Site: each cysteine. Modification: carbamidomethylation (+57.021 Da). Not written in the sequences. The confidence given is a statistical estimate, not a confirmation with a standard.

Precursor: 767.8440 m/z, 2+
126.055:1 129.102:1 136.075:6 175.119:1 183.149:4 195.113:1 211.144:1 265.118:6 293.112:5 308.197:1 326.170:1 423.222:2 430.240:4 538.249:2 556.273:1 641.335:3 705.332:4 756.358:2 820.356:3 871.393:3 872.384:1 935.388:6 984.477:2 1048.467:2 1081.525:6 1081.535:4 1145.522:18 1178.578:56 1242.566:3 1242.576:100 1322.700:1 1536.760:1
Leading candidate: YEPPIDDGAM[Oxidation]PSAR (very high)
PTMs: oxidation on M10
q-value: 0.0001
Species: Danio rerio
Observed mass: 1533.673 Da
Stretches of unproven order: Y1-E2, G8-M10, P11-A13
Annotated peaks: 136.075 -> immonium Y; 175.119 -> y1; 183.149 -> internal PI-CO; 195.113 -> internal PP; 211.144 -> internal PI; 265.118 -> a2; 293.112 -> b2; 308.197 -> internal PPI; 326.170 -> internal PID; 423.222 -> internal PPID; 430.240 -> y4; 538.249 -> internal PPIDD; 641.335 -> y7-CH4SO; 705.332 -> y7; 756.358 -> y8-CH4SO; 820.356 -> y8; 871.393 -> y9-CH4SO; 935.388 -> y9; 984.477 -> y10-CH4SO; 1048.467 -> y10; 1081.525 -> y11-CH4SO; 1145.522 -> y11; 1178.578 -> y12-CH4SO; 1242.576 -> y12

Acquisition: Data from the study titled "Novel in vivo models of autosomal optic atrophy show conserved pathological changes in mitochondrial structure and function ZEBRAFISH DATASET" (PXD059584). Sampled organism(s): Danio rerio. Experimental condition: material: larval heads. Digest: trypsin. The instrument in this experiment was Q Exactive. Processing: isotope clusters collapsed and converted to charge 1; other peaks left as measured.